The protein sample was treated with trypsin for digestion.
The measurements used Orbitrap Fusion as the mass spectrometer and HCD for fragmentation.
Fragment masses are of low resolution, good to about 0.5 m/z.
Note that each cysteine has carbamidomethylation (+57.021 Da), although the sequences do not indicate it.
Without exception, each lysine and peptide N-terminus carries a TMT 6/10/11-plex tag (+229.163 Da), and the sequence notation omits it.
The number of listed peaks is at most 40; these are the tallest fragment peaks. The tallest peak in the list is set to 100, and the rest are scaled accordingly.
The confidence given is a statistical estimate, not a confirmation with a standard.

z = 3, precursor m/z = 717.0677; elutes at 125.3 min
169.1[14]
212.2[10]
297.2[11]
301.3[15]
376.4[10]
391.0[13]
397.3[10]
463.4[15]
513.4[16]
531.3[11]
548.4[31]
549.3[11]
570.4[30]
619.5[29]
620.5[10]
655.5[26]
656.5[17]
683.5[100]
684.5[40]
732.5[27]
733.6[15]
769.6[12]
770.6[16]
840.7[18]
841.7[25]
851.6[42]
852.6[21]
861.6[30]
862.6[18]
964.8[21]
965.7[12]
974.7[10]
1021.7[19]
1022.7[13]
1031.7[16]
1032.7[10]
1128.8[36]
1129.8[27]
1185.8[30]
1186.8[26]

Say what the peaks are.
b1 (301.3), b6++ (391.0), b3 (513.4), y4-NH3 (531.3), y4 (548.4), y4 isotope (549.3), b4 (570.4), y5 (619.5), y5 isotope (620.5), a5 (655.5), b5 (683.5), b5 isotope (684.5), y6 (732.5), y6 isotope (733.6), b7 (851.6), b7 isotope (852.6), y7 (861.6), y7 isotope (862.6), b8 (964.8), b8 isotope (965.7), y8 (974.7), b9 (1021.7), b9 isotope (1022.7), y9 (1031.7), y9 isotope (1032.7), y10 (1128.8), y10 isotope (1129.8), y11 (1185.8), y11 isotope (1186.8)

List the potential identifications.
  APDGLPALGPGLELAPFER: confident

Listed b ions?
b1, b3, b4, b5, b6, b7, b8 and b9.